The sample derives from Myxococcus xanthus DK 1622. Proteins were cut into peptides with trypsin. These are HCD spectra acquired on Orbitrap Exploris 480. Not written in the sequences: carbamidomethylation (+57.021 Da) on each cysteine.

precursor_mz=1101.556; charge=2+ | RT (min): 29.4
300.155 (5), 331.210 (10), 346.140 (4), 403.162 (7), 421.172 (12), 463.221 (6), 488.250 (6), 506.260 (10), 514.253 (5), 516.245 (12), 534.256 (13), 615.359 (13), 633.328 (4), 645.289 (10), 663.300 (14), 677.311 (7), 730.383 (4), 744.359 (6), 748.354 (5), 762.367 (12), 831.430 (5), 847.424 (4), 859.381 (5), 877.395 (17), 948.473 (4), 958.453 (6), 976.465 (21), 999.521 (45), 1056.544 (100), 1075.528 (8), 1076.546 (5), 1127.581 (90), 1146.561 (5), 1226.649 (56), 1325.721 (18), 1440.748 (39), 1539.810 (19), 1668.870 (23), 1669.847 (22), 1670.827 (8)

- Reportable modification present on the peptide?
  No, there is none to report.

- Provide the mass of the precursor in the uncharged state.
  2201.097 Da. Working: subtract the proton mass 1.00728 from the m/z, then multiply by 2.

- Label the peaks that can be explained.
  m/z 300.16: int GIE
m/z 331.21: y3
m/z 346.14: b3-H2O
m/z 403.16: b4-H2O
m/z 421.17: b4
m/z 463.22: int YGIE
m/z 506.26: a5
m/z 516.25: b5-H2O
m/z 534.26: b5
m/z 615.36: y6
m/z 645.29: b6-H2O
m/z 663.30: b6
m/z 730.38: y7
m/z 744.36: b7-H2O
m/z 762.37: b7
m/z 831.43: y8
m/z 859.38: b8-H2O
m/z 877.40: b8
m/z 948.47: a9
m/z 958.45: b9-H2O
m/z 976.47: b9
m/z 999.52: y10
m/z 1056.54: y11
m/z 1075.53: b10
m/z 1127.58: y12
m/z 1146.56: b11
m/z 1226.65: y13
m/z 1325.72: y14
m/z 1440.75: y15
m/z 1539.81: y16
m/z 1668.87: y17

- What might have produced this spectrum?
  1. EAYGIEVDVVAGPATDNAVGVR 0.99

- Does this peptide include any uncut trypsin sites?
  None were missed.

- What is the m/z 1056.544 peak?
  m/z 1056.544: y11, the last 11 residues (GPATDNAVGVR), charge 1+.

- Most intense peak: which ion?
  The identity of the m/z 1056.544 peak is y11: the last 11 residues (GPATDNAVGVR), charge 1+.

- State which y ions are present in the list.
  y3, y6, y7, y8, y10, y11, y12, y13, y14, y15, y16 and y17.